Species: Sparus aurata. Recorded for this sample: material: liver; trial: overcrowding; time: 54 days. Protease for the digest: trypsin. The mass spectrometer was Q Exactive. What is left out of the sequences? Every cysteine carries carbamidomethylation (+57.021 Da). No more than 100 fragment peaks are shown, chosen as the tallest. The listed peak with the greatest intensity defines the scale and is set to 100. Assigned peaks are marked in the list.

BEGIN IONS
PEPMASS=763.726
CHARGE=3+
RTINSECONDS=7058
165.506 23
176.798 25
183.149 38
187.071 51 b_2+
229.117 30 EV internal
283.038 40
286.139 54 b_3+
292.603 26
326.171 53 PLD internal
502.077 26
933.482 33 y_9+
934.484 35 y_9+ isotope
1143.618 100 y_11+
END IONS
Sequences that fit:
1. GEVLCSVTTAQPLDAASLSELK, 60%
Neutral mass: 2288.156 Da